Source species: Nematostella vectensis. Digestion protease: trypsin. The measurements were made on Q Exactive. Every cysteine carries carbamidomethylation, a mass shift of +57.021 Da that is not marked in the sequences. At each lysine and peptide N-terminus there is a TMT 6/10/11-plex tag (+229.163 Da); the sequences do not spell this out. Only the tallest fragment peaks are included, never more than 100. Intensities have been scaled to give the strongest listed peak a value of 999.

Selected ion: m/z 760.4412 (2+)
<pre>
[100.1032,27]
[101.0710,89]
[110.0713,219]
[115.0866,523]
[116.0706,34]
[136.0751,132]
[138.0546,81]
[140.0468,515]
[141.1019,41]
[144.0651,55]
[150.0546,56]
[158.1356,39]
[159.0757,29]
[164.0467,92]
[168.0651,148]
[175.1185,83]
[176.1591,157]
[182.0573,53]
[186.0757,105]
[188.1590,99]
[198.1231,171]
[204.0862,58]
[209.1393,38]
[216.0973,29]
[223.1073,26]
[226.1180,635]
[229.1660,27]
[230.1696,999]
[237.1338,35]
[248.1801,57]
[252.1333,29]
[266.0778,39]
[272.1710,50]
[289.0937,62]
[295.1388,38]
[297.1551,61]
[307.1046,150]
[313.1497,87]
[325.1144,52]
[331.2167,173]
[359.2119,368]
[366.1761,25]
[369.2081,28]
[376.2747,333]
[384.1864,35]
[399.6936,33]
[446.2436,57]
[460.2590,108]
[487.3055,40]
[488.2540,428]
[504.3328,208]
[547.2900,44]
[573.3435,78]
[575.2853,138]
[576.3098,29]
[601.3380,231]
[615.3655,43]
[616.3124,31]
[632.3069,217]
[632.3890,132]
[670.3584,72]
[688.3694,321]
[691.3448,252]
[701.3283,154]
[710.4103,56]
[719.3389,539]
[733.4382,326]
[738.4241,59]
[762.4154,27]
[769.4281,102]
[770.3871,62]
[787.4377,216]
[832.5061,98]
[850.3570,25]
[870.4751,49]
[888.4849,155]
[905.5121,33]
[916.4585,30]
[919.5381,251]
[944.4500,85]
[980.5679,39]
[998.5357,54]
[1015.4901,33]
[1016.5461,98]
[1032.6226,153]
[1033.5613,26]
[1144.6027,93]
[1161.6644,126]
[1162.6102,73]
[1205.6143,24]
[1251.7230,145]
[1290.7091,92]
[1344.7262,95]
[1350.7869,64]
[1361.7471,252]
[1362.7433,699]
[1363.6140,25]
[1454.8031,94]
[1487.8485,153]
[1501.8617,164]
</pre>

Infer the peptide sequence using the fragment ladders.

At charge 2+, a precursor m/z of 760.4412 gives a neutral mass of 1518.868 Da.

y ladder, read from the C-terminal end, beginning with water plus a proton (19.018):
y1 376.2747: +357.2569 = K(+229.16)
y2 504.3328: +128.0581 = Q
y3 632.3890: +128.0562 = Q
y4 733.4382: +101.0492 = T
y5 832.5061: +99.0679 = V
y6 919.5381: +87.0320 = S
y7 1032.6226: +113.0845 = L/I
y8 1161.6644: +129.0418 = E
Whole peptide (MH+) minus the last y ion: 358.21 = E with the terminal +229.16

With a proton (1.007) as the starting point, the b ladder from the N-terminus reads:
b1 359.2119: +358.2046 = E with the terminal +229.16
b2 488.2540: +129.0421 = E
b3 601.3380: +113.0840 = L/I
b4 688.3694: +87.0314 = S
b5 787.4377: +99.0683 = V
b6 888.4849: +101.0472 = T
b7 1016.5461: +128.0612 = Q
b8 1144.6027: +128.0566 = Q
From: last b ion; to: whole peptide (MH+ - H2O); difference: 357.26 = K(+229.16)

The peptide assignment is EELSVTQQK, for which the calculated mass is 1518.866 Da. These steps cannot tell L from I.

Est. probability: 99%
Interpreted peaks: immonium Q 101.0710, whole tag 230.1696, a_1 331.2167, b_1 359.2119, y_1 376.2747, a_2 460.2590, y_2-NH3 487.3055, b_2 488.2540, y_2 504.3328, a_3 573.3435, b_3 601.3380, y_3-NH3 615.3655, y_3 632.3890, b_4-H2O 670.3584, b_4 688.3694, y_4 733.4382, b_5-H2O 769.4281, b_5 787.4377, y_5 832.5061, b_6-H2O 870.4751, b_6 888.4849, y_6 919.5381, b_7-H2O 998.5357, b_7 1016.5461, y_7 1032.6226, b_8 1144.6027, y_8 1161.6644